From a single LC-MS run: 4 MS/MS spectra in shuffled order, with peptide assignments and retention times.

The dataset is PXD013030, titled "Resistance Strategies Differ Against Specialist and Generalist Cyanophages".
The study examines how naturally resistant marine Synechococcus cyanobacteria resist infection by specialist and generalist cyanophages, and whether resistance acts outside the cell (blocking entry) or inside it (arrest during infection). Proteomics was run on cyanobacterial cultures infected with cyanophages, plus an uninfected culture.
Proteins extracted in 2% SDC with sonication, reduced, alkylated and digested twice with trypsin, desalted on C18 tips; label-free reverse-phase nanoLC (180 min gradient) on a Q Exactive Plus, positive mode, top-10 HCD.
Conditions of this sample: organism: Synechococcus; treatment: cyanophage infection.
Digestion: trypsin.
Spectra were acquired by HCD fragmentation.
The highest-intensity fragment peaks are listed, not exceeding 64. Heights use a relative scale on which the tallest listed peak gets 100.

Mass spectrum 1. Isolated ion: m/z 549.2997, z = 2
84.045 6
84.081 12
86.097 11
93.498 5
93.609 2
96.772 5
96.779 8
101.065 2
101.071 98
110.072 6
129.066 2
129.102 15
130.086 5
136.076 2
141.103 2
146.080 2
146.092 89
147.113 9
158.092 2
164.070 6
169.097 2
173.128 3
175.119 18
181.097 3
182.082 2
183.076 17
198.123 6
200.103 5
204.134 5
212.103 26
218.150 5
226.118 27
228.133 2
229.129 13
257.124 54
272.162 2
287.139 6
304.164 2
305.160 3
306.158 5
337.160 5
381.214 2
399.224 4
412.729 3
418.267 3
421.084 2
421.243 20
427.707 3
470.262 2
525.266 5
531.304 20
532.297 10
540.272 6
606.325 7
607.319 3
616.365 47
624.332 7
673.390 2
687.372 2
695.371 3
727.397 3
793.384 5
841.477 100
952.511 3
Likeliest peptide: (cam)-AQPQPTTVAK
Probability: 85%
Annotated peaks: y1 147.113, y2 218.150, y4 418.267, y6 616.365, y8 841.477, y8²⁺ 421.243, b1 129.066, b2 257.124, y1-H2O 129.102, y1-NH3 130.086, y7-NH3 727.397, y8-NH3²⁺ 412.729, y9-NH3 952.511, a1 101.071, a2 229.129, int. QP-CO 198.123, int. QP 226.118, int. TVA 272.162, int. PTTV 399.224, int. PTTVA 470.262, int. PQPTT 525.266, int. PQPTTV 624.332, imm Q-NH3 84.045, imm K-NH3 84.081
RT: 48.1 min

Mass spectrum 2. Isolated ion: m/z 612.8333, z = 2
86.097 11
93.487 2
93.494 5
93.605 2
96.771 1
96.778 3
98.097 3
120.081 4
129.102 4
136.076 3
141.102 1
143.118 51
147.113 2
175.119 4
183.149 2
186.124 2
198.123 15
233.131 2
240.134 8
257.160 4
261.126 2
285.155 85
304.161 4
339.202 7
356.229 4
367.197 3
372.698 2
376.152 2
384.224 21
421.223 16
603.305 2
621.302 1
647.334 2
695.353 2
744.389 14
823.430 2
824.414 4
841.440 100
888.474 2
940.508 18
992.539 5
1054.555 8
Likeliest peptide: (cam)-INVPPLTEER
Probability: 85%
Annotated peaks: y1 175.119, y2 304.161, y5 647.334, y6 744.389, y6²⁺ 372.698, y7 841.440, y7²⁺ 421.223, y8 940.508, y9 1054.555, b2 285.155, b3 384.224, y7-H2O 823.430, y7-NH3 824.414, b3-NH3 367.197, a1 143.118, a2 257.160, a3 356.229, imm L/I 86.097
RT: 123.5 min

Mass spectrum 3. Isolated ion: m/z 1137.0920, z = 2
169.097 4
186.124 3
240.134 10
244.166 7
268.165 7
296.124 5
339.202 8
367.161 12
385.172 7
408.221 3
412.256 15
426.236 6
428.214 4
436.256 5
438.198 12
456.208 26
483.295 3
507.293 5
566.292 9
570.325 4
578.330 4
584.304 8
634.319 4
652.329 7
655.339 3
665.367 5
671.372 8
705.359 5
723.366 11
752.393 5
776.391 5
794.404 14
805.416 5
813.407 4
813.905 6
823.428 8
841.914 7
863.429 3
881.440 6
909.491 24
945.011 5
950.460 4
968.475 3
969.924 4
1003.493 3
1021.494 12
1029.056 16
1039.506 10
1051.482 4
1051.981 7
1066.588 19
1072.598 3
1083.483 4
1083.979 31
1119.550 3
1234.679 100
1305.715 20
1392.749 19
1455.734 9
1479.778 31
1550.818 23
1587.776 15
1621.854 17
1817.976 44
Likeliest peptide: ESPAAPVAASSAPAPQAVTSAPAPK
Probability: 99%
Annotated peaks: y2 244.166, y4 412.256, y5 483.295, y6 570.325, y7 671.372, y11 1066.588, y13 1234.679, y14 1305.715, y15 1392.749, y16 1479.778, y17 1550.818, y18 1621.854, y20 1817.976, y20²⁺ 909.491, y21²⁺ 945.011, y23²⁺ 1029.056, b4 385.172, b5 456.208, b7 652.329, b8 723.366, b9 794.404, b10 881.440, b11 968.475, b12 1039.506, b3-H2O 296.124, b4-H2O 367.161, b5-H2O 438.198, b7-H2O 634.319, b8-H2O 705.359, b9-H2O 776.391, b10-H2O 863.429, b11-H2O 950.460, b12-H2O 1021.494, a5 428.214, int. PA 169.097, int. PAA 240.134, int. APV 268.165, int. AAPV 339.202, int. PVAAS 426.236, int. PAAPV 436.256, int. PAAPVA 507.293, int. PQAVTS 584.304
RT: 109.7 min

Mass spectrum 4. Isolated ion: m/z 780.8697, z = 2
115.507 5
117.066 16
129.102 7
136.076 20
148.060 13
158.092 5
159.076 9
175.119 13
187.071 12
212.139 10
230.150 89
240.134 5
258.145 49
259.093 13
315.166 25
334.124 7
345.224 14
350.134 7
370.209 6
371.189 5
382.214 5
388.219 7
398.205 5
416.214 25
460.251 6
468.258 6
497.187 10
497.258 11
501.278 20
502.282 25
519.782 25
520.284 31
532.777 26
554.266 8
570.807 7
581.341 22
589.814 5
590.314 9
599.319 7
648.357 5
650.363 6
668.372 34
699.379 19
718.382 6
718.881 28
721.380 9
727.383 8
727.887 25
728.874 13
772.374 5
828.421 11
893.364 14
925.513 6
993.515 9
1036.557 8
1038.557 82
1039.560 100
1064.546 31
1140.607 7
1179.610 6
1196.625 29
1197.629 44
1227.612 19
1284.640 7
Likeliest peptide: RPDVISPGGNAYGEE
Probability: 99%
Annotated peaks: y1 148.060, y3 334.124, y4 497.187, y9 893.364, b4 468.258, b5 581.341, b6 668.372, b10 993.515, b10²⁺ 497.258, b11 1064.546, b11²⁺ 532.777, b12 1227.612, b13 1284.640, y2-H2O 259.093, b6-H2O 650.363, a11 1036.557, int. YGE 350.134, imm Y 136.076
RT: 98.5 min